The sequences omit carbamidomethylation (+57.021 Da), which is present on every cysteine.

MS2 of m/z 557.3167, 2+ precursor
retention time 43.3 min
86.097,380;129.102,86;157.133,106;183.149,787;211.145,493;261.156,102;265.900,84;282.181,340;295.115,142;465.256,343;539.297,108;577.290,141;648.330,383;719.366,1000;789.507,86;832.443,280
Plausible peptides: {"LAPLAAGSTANK": "very strong, 99%"}
Mods: none
Error: -0.1 ppm
Bonds covered: 6 of 11
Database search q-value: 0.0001
Source protein: Phospholipase A-2-activating protein (CHLRE_09g389912v5, A0A2K3DE20)
Position in protein: 751-762
Measured neutral mass: 1112.619 Da
Peak assignments: 719.366 -> y8; 183.149 -> int(PL-CO); 211.145 -> int(PL); 648.330 -> y7; 86.097 -> Imm-L/I; 465.256 -> y10(2+); 282.181 -> b3; 832.443 -> y9; 577.290 -> y6; 157.133 -> a2; 261.156 -> y2; 129.102 -> y1-H2O

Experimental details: organism=Chlamydomonas reinhardtii. enzyme=trypsin. The experiment used Orbitrap Fusion as its mass spectrometer.